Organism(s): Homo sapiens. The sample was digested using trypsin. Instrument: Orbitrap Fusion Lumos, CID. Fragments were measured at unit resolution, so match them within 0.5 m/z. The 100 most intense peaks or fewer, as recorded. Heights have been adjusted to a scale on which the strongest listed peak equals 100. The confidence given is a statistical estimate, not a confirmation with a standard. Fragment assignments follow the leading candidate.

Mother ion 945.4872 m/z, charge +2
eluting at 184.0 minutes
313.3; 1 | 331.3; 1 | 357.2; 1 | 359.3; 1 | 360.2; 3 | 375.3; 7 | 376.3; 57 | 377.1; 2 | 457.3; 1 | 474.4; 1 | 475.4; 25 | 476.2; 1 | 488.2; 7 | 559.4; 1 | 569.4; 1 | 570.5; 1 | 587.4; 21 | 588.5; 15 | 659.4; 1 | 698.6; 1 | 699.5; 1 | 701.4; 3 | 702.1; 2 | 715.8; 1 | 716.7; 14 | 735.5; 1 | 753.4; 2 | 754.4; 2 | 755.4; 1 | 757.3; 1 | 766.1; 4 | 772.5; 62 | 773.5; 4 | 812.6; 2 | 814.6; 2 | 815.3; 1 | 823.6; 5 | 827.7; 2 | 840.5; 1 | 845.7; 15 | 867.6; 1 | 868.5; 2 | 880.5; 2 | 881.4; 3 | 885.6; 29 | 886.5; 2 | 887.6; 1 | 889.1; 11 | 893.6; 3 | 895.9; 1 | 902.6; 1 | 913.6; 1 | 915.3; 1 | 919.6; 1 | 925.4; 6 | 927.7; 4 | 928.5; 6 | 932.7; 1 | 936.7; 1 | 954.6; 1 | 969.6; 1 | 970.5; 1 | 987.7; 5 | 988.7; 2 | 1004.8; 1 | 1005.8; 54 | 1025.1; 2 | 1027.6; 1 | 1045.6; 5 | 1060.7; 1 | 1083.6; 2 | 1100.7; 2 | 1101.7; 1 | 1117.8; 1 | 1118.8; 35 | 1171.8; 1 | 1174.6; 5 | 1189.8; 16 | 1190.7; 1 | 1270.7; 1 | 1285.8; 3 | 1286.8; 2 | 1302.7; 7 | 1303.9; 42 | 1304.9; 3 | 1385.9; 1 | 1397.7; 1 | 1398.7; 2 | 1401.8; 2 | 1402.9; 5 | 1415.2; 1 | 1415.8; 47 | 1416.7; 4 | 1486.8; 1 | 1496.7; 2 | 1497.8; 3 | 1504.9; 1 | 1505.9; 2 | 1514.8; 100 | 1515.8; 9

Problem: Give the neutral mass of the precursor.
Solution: From (m/z − 1.00728) × 2 we get 1888.960 Da.

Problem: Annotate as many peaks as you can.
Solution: y1 376.3, y2 475.4, y3 588.5, y4 716.7, y5 845.7, y6 1005.8, y7 1118.8, y8 1189.8, y9 1303.9, y10 1402.9, y11²⁺ 766.1, y12²⁺ 823.6, y13²⁺ 889.1, b3 360.2, b4 488.2, b5 587.4, b6 701.4, b7 772.5, b8 885.6, b9 1045.6, b10 1174.6, b11 1302.7, b12 1415.8, b13 1514.8, y6-H2O 987.7, y7-H2O 1100.7, y9-H2O 1285.8, b7-H2O 754.4, b8-NH3 868.5, b12-NH3 1398.7, b13-NH3 1497.8, b7+i 773.5, b8+i 886.5, y8+i 1190.7, y9+i 1304.9, b12+i 1416.7, b13+i 1515.8

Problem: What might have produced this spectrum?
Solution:
- [Acetyl]-AMDQVNALC[Carbamidomethyl]EQLVK[TMT6plex] (prob. 0.99)